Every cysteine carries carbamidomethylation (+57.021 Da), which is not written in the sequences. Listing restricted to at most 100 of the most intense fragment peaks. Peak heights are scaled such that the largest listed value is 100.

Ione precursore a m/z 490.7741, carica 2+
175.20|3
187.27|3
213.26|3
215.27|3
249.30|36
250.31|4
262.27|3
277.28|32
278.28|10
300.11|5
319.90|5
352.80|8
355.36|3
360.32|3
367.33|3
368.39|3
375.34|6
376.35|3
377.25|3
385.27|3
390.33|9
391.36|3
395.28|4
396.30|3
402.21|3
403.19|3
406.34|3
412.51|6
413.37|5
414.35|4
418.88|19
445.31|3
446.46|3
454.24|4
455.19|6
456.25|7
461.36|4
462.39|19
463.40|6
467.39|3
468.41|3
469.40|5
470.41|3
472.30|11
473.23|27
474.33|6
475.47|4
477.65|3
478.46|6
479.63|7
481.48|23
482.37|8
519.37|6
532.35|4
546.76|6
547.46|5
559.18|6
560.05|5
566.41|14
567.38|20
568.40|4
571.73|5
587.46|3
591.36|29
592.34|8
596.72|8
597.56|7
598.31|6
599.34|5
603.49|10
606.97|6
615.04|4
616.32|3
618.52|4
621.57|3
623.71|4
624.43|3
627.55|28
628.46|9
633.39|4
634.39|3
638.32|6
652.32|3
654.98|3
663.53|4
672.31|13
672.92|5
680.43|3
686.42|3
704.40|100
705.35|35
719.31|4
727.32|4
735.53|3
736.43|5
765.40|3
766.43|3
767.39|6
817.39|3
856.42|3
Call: YLLESTVR
Estimated confidence: 99%
Formula: C44H73N11O14; Precursor mass error: -0.2 ppm; Backbone bonds with an ion: 5 of 7; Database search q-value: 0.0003; Protein match: Pherophorin domain-containing protein (CHLRE_01g047265v5, A0A2K3E7T6); Protein positions: 496-503; Species: Chlamydomonas reinhardtii; Precursor neutral mass: 979.534 Da; Residues whose order the peaks leave open: Y1-L2, T6-V7
What each peak is: 704.40 y6; 249.30 a2; 705.35 y6 iso1; 277.28 b2; 591.36 y5; 462.39 y4; 390.33 b3; 592.34 y5 iso1; 463.40 y4 iso1; 375.34 y3; 519.37 b4; 391.36 b3 iso1; 175.20 y1

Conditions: Sample origin: Chlamydomonas reinhardtii. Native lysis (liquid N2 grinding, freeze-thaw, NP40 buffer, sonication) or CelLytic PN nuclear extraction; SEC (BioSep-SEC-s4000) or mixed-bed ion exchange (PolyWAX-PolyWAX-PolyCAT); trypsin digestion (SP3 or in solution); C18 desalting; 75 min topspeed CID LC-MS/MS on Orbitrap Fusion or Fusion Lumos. Sample conditions: run type: fraction series; material: whole cells; fraction: 50. The digesting enzyme was trypsin. The fragmentation method was CID. Fragment m/z values are accurate only to about 0.5.